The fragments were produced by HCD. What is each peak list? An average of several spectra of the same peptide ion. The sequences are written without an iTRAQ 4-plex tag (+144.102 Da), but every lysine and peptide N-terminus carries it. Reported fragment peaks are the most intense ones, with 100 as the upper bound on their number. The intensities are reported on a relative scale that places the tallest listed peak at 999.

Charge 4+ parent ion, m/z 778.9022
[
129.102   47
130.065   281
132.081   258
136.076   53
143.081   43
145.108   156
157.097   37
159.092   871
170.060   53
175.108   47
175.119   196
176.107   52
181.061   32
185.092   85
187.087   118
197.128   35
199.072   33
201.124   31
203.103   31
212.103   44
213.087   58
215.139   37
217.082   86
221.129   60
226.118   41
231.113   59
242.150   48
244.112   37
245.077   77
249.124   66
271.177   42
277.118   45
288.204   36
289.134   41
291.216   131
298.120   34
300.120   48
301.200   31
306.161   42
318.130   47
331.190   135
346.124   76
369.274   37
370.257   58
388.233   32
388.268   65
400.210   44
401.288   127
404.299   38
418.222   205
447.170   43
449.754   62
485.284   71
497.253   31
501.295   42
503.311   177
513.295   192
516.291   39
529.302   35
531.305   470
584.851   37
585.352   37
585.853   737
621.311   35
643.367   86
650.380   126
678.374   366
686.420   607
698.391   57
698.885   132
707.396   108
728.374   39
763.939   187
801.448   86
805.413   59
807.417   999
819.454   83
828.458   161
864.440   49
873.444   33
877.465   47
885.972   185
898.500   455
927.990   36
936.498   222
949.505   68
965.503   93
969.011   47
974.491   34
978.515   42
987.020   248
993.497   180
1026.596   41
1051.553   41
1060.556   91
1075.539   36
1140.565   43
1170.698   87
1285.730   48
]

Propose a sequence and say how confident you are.
WSIFEWFTTDELQDKPDVGELIR
Reliability: very high
Other contenders: nothing close

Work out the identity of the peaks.
y1 = 175.119, y2 = 288.204, y3 = 401.288, y6 = 686.420, y7 = 801.448, y8 = 898.500, y8 2+ = 449.754, y9 = 1170.698, y9 2+ = 585.853, y10 = 1285.730, y10 2+ = 643.367, y11 2+ = 707.396, y12 2+ = 763.939, y13 2+ = 828.458, y14 2+ = 885.972, y15 2+ = 936.498, y16 2+ = 987.020, y17 2+ = 1060.556, b1 = 331.190, b2 = 418.222, b3 = 531.305, b4 = 678.374, b5 = 807.417, b6 = 993.497, b7 = 1140.565, y2-NH3 = 271.177, y11-H2O 2+ = 698.391, y11-NH3 2+ = 698.885, y13-H2O 2+ = 819.454, y14-NH3 2+ = 877.465, y15-NH3 2+ = 927.990, y16-NH3 2+ = 978.515, y17-H2O 2+ = 1051.553, b2-H2O = 400.210, b3-H2O = 513.295, a3 = 503.311, a4 = 650.380, a6 = 965.503, int. VG-CO = 129.102, int. VG = 157.097, int. TT-CO = 175.108, int. PD-CO = 185.092, int. TD-H2O = 199.072, int. SI = 201.124, int. TT = 203.103, int. PD = 213.087, int. TD = 217.082, int. FT-CO = 221.129, int. FT-H2O = 231.113, int. LQ = 242.150, int. DE = 245.077, int. FT = 249.124, int. FE = 277.118, int. TTD-H2O = 300.120, int. TTD = 318.130, int. TDE = 346.124, int. KP = 370.257, int. DK = 388.233, int. TTDE = 447.170, int. DKP = 485.284, int. QDK = 516.291, Imm-W = 159.092, tag ion = 145.108

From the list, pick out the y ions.
y1, y2, y3, y6, y7, y8, y9, y10, y11, y12, y13, y14, y15, y16 and y17.